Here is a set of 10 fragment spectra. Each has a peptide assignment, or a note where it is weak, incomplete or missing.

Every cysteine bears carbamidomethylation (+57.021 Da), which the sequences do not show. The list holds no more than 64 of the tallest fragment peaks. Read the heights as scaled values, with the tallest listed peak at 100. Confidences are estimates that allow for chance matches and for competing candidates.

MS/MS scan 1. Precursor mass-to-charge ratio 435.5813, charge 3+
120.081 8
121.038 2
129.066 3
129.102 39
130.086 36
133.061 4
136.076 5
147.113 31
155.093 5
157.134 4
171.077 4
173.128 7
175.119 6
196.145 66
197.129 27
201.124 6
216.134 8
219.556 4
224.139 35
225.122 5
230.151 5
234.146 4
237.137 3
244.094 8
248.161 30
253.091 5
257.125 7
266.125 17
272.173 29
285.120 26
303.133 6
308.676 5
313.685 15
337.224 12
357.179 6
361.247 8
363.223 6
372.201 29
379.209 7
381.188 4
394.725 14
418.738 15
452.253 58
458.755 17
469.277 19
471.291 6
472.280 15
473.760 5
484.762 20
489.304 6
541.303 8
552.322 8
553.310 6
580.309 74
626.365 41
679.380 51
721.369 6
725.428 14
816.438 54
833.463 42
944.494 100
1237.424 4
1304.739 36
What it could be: none found

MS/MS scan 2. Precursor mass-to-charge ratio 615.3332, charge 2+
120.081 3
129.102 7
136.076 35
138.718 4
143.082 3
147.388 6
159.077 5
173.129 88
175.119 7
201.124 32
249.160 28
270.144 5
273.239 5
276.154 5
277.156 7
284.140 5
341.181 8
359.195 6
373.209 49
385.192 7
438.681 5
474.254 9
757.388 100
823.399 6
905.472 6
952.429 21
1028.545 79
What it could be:
* TVSAIPWTPEK via the M+1 peak, 99%
Bonds covered: 6 of 10; Organism: Trichoplusia ni; Order not shown by the fragments: T1-V2, S3-A4, P6-W7, E10-K11
Fragment assignments:
120.081 3 ?
129.102 7 y1-H2O
136.076 35 ?
138.718 4 ?
143.082 3 ?
147.388 6 ?
159.077 5 SA internal
173.129 88 a2
175.119 7 ?
201.124 32 b2
249.160 28 ?
270.144 5 b3-H2O
273.239 5 ?
276.154 5 y2
277.156 7 ?
284.140 5 PW internal
341.181 8 b4-H2O
359.195 6 b4
373.209 49 y3
385.192 7 ?
438.681 5 ?
474.254 9 y4
757.388 100 y6
823.399 6 ?
905.472 6 ?
952.429 21 ?
1028.545 79 y9

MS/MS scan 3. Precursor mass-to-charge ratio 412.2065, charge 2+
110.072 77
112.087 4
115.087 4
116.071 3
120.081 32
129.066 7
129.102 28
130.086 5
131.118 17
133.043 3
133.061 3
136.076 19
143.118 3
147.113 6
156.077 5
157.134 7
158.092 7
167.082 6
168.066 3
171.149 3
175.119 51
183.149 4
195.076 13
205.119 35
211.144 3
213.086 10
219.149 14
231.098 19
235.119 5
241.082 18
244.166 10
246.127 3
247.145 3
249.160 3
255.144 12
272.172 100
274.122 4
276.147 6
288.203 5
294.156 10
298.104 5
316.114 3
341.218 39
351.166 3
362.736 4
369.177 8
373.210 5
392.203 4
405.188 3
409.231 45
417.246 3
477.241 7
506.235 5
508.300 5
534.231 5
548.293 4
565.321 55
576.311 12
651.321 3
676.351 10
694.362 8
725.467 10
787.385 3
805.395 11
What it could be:
* EEGVHPR, 99%
Precursor mass error: +0.0 ppm; Bonds covered: 6 of 6; Order not shown by the fragments: none
Fragment assignments:
110.072 77 Imm-H
112.087 4 Imm-R-NH3
115.087 4 ?
116.071 3 ?
120.081 32 ?
129.066 7 ?
129.102 28 ?
130.086 5 ?
131.118 17 ?
133.043 3 ?
133.061 3 ?
136.076 19 ?
143.118 3 ?
147.113 6 ?
156.077 5 ?
157.134 7 ?
158.092 7 y1-NH3
167.082 6 ?
168.066 3 ?
171.149 3 ?
175.119 51 y1
183.149 4 ?
195.076 13 ?
205.119 35 ?
211.144 3 ?
213.086 10 ?
219.149 14 ?
231.098 19 a2
235.119 5 HP internal
241.082 18 b2-H2O
244.166 10 ?
246.127 3 ?
247.145 3 ?
249.160 3 ?
255.144 12 y2-NH3
272.172 100 y2
274.122 4 ?
276.147 6 ?
288.203 5 ?
294.156 10 GVH internal
298.104 5 b3-H2O
316.114 3 b3
341.218 39 ?
351.166 3 ?
362.736 4 ?
369.177 8 ?
373.210 5 ?
392.203 4 y3-NH3
405.188 3 ?
409.231 45 y3
417.246 3 ?
477.241 7 ?
506.235 5 ?
508.300 5 y4
534.231 5 b5-H2O
548.293 4 y5-NH3
565.321 55 y5
576.311 12 ?
651.321 3 ?
676.351 10 y6-H2O
694.362 8 y6
725.467 10 ?
787.385 3 ?
805.395 11 ?

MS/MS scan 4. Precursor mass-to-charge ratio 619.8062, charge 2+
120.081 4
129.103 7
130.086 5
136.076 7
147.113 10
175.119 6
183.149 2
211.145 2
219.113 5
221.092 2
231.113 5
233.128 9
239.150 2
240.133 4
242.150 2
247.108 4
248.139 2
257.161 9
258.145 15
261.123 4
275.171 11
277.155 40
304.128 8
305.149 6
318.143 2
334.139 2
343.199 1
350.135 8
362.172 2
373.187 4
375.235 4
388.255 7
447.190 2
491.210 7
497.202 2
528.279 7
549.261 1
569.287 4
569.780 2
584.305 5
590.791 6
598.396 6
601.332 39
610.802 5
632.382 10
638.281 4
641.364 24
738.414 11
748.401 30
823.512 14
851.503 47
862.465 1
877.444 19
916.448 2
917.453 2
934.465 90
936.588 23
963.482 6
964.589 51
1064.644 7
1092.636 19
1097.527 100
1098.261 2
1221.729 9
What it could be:
* PYTEFNPKDK, 98%
Precursor mass error: -0.0 ppm; Bonds covered: 5 of 9; Organism: Trichoplusia ni; Order not shown by the fragments: P1-Y2, N6-D9
Fragment assignments:
120.081 4 Imm-F
129.103 7 y1-H2O
130.086 5 y1-NH3
136.076 7 Imm-Y
147.113 10 y1
175.119 6 ?
183.149 2 ?
211.145 2 ?
219.113 5 ?
221.092 2 ?
231.113 5 ?
233.128 9 a2
239.150 2 ?
240.133 4 ?
242.150 2 ?
247.108 4 ?
248.139 2 ?
257.161 9 ?
258.145 15 ?
261.123 4 b2
275.171 11 ?
277.155 40 ?
304.128 8 ?
305.149 6 ?
318.143 2 ?
334.139 2 ?
343.199 1 ?
350.135 8 ?
362.172 2 b3
373.187 4 ?
375.235 4 ?
388.255 7 ?
447.190 2 ?
491.210 7 b4
497.202 2 ?
528.279 7 ?
549.261 1 ?
569.287 4 ?
569.780 2 ?
584.305 5 y5-NH3
590.791 6 ?
598.396 6 ?
601.332 39 y5
610.802 5 precursor-H2O(2+)
632.382 10 ?
638.281 4 b5
641.364 24 ?
738.414 11 ?
748.401 30 y6
823.512 14 ?
851.503 47 ?
862.465 1 ?
877.444 19 y7
916.448 2 ?
917.453 2 ?
934.465 90 ?
936.588 23 ?
963.482 6 ?
964.589 51 ?
1064.644 7 ?
1092.636 19 ?
1097.527 100 ?
1098.261 2 ?
1221.729 9 ?

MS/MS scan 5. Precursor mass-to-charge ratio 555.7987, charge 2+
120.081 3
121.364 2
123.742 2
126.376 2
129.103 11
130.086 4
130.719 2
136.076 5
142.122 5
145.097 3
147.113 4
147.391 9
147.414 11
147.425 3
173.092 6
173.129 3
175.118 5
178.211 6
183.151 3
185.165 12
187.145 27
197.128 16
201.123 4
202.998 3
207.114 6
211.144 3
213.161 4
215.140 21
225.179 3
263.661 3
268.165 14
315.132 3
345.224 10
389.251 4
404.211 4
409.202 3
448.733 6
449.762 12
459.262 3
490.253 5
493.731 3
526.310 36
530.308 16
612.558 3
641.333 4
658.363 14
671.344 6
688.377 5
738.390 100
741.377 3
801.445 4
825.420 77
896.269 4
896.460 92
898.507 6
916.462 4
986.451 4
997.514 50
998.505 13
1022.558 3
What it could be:
* ITASPDHTIR, 99%
Precursor mass error: -0.1 ppm; Bonds covered: 8 of 9; Order not shown by the fragments: T8-I9
Fragment assignments:
120.081 3 ?
121.364 2 ?
123.742 2 ?
126.376 2 ?
129.103 11 ?
130.086 4 ?
130.719 2 ?
136.076 5 ?
142.122 5 ?
145.097 3 TA-CO internal
147.113 4 ?
147.391 9 ?
147.414 11 ?
147.425 3 ?
173.092 6 TA internal
173.129 3 ?
175.118 5 y1
178.211 6 ?
183.151 3 ?
185.165 12 ?
187.145 27 a2
197.128 16 b2-H2O
201.123 4 ?
202.998 3 ?
207.114 6 ?
211.144 3 ?
213.161 4 ?
215.140 21 b2
225.179 3 ?
263.661 3 ?
268.165 14 b3-H2O
315.132 3 ?
345.224 10 ?
389.251 4 y3
404.211 4 y7-H2O(2+)
409.202 3 ?
448.733 6 y8(2+)
449.762 12 ?
459.262 3 ?
490.253 5 y9-H2O(2+)
493.731 3 ?
526.310 36 y4
530.308 16 ?
612.558 3 ?
641.333 4 y5
658.363 14 ?
671.344 6 ?
688.377 5 ?
738.390 100 y6
741.377 3 ?
801.445 4 ?
825.420 77 y7
896.269 4 ?
896.460 92 y8
898.507 6 ?
916.462 4 ?
986.451 4 ?
997.514 50 y9
998.505 13 ?
1022.558 3 ?

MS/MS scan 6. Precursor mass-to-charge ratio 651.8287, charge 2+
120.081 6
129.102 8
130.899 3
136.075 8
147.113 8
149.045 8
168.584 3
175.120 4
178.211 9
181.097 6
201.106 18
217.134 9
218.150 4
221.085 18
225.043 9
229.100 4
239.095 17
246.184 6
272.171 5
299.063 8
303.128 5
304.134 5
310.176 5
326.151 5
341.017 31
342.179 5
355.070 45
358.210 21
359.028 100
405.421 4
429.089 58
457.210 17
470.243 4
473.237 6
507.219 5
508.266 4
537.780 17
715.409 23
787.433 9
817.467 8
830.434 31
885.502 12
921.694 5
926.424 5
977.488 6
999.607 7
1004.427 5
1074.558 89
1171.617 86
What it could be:
* MPPFN(+0.98)GANVQVK, 99%
Precursor mass error: -0.7 ppm; Bonds covered: 7 of 11; Order not shown by the fragments: G6-Q10
Fragment assignments:
120.081 6 Imm-F
129.102 8 y1-H2O
130.899 3 ?
136.075 8 ?
147.113 8 y1
149.045 8 ?
168.584 3 ?
175.120 4 ?
178.211 9 ?
181.097 6 ?
201.106 18 a2
217.134 9 ?
218.150 4 ?
221.085 18 ?
225.043 9 ?
229.100 4 b2
239.095 17 ?
246.184 6 y2
272.171 5 ?
299.063 8 ?
303.128 5 ?
304.134 5 ?
310.176 5 ?
326.151 5 b3
341.017 31 ?
342.179 5 PPF internal
355.070 45 ?
358.210 21 y7(2+)
359.028 100 ?
405.421 4 ?
429.089 58 ?
457.210 17 PPFN(+0.98) internal
470.243 4 ?
473.237 6 ?
507.219 5 ?
508.266 4 ?
537.780 17 y10(2+)
715.409 23 y7
787.433 9 ?
817.467 8 ?
830.434 31 y8
885.502 12 ?
921.694 5 ?
926.424 5 ?
977.488 6 y9
999.607 7 ?
1004.427 5 ?
1074.558 89 y10
1171.617 86 y11

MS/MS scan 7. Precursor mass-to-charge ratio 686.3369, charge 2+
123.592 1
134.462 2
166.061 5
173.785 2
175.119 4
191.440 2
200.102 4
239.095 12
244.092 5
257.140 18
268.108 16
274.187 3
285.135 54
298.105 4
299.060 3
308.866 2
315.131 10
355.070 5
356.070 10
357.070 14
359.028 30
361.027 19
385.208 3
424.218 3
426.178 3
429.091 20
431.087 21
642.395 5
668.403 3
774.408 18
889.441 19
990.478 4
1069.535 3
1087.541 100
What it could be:
* FHPTN(+0.98)GQSVEVR, 98%
Precursor mass error: +1.0 ppm; Bonds covered: 6 of 11; Organism: Trichoplusia ni; Order not shown by the fragments: F1-H2, G6-E10
Fragment assignments:
123.592 1 ?
134.462 2 ?
166.061 5 ?
173.785 2 ?
175.119 4 y1
191.440 2 ?
200.102 4 ?
239.095 12 ?
244.092 5 ?
257.140 18 a2
268.108 16 ?
274.187 3 y2
285.135 54 b2
298.105 4 ?
299.060 3 ?
308.866 2 ?
315.131 10 ?
355.070 5 ?
356.070 10 ?
357.070 14 ?
359.028 30 ?
361.027 19 ?
385.208 3 ?
424.218 3 ?
426.178 3 ?
429.091 20 ?
431.087 21 ?
642.395 5 ?
668.403 3 ?
774.408 18 y7
889.441 19 y8
990.478 4 y9
1069.535 3 y10-H2O
1087.541 100 y10

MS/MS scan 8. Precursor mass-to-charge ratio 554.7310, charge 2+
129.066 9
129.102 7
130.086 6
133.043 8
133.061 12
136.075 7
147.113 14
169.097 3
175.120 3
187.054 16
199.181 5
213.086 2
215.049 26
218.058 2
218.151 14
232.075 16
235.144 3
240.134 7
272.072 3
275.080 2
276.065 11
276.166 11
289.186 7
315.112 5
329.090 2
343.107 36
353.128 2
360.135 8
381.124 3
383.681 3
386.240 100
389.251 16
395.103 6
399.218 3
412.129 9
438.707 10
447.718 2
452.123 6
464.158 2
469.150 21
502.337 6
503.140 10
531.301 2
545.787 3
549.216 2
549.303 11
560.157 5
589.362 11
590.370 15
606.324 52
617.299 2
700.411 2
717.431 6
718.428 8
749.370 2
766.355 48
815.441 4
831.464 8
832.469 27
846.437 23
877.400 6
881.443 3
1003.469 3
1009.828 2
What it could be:
* CAQ(-17.03)CGYPAAK, 75%
Fragment assignments:
129.066 9 ?
129.102 7 y1-H2O
130.086 6 y1-NH3
133.043 8 a1
133.061 12 ?
136.075 7 Imm-Y
147.113 14 y1
169.097 3 PA internal
175.120 3 ?
187.054 16 ?
199.181 5 ?
213.086 2 ?
215.049 26 ?
218.058 2 CG internal
218.151 14 y2
232.075 16 b2
235.144 3 ?
240.134 7 PAA internal
272.072 3 Q(-17.03)C internal
275.080 2 ?
276.065 11 ?
276.166 11 ?
289.186 7 y3
315.112 5 a3
329.090 2 Q(-17.03)CG internal
343.107 36 b3
353.128 2 ?
360.135 8 ?
381.124 3 CGY internal
383.681 3 y7(2+)
386.240 100 y4
389.251 16 ?
395.103 6 ?
399.218 3 ?
412.129 9 ?
438.707 10 ?
447.718 2 ?
452.123 6 ?
464.158 2 ?
469.150 21 ?
502.337 6 ?
503.140 10 b4
531.301 2 ?
545.787 3 ?
549.216 2 ?
549.303 11 y5
560.157 5 b5
589.362 11 ?
590.370 15 ?
606.324 52 y6
617.299 2 ?
700.411 2 ?
717.431 6 ?
718.428 8 ?
749.370 2 ?
766.355 48 y7
815.441 4 ?
831.464 8 ?
832.469 27 ?
846.437 23 ?
877.400 6 ?
881.443 3 ?
1003.469 3 ?
1009.828 2 ?

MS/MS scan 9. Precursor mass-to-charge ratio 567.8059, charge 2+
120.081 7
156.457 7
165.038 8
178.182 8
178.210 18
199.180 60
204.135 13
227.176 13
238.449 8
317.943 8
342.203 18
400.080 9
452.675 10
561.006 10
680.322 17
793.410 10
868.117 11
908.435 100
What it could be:
* LLDLFDVN(+0.98)GK, 85%
Precursor mass error: +0.4 ppm; Bonds covered: 4 of 9; Organism: Trichoplusia ni; Order not shown by the fragments: F5-N8, G9-K10
Fragment assignments:
120.081 7 Imm-F
156.457 7 ?
165.038 8 ?
178.182 8 ?
178.210 18 ?
199.180 60 a2
204.135 13 y2
227.176 13 b2
238.449 8 ?
317.943 8 ?
342.203 18 b3
400.080 9 ?
452.675 10 ?
561.006 10 ?
680.322 17 y6
793.410 10 y7
868.117 11 ?
908.435 100 y8

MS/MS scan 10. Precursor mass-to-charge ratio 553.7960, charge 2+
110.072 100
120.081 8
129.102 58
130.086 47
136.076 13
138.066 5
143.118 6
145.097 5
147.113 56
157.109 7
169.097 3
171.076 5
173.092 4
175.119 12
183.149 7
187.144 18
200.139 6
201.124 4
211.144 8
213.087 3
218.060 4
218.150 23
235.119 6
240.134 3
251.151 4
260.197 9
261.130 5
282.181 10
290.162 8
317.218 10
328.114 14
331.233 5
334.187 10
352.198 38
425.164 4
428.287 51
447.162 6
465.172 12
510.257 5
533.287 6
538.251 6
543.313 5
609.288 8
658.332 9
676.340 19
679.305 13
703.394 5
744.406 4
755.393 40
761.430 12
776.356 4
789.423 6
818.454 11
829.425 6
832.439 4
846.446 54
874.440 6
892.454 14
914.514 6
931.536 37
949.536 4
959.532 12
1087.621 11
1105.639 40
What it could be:
* TLHPDDPLAK, 99%
Precursor mass error: +0.6 ppm; Bonds covered: 7 of 9; Order not shown by the fragments: T1-L2, P4-D5
Fragment assignments:
110.072 100 Imm-H
120.081 8 ?
129.102 58 y1-H2O
130.086 47 y1-NH3
136.076 13 ?
138.066 5 ?
143.118 6 ?
145.097 5 ?
147.113 56 y1
157.109 7 ?
169.097 3 ?
171.076 5 ?
173.092 4 ?
175.119 12 ?
183.149 7 PL-CO internal
187.144 18 a2
200.139 6 y2-H2O
201.124 4 y2-NH3
211.144 8 PL internal
213.087 3 PD internal
218.060 4 ?
218.150 23 y2
235.119 6 HP internal
240.134 3 ?
251.151 4 LH internal
260.197 9 ?
261.130 5 ?
282.181 10 PLA internal
290.162 8 ?
317.218 10 ?
328.114 14 PDD internal
331.233 5 y3
334.187 10 b3-H2O
352.198 38 b3
425.164 4 PDDP internal
428.287 51 y4
447.162 6 ?
465.172 12 HPDD internal
510.257 5 ?
533.287 6 ?
538.251 6 PDDPL internal
543.313 5 y5
609.288 8 PDDPLA internal
658.332 9 ?
676.340 19 ?
679.305 13 b6
703.394 5 ?
744.406 4 ?
755.393 40 y7
761.430 12 ?
776.356 4 b7
789.423 6 ?
818.454 11 ?
829.425 6 ?
832.439 4 ?
846.446 54 ?
874.440 6 y8-H2O
892.454 14 y8
914.514 6 ?
931.536 37 ?
949.536 4 ?
959.532 12 ?
1087.621 11 ?
1105.639 40 ?

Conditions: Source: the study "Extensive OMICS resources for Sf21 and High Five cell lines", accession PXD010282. The study's record names Spodoptera frugiperda and Trichoplusia ni. The proteins had been digested by trypsin. Multiply charged fragments may be listed at their singly charged m/z, since the data were charge-deconvoluted.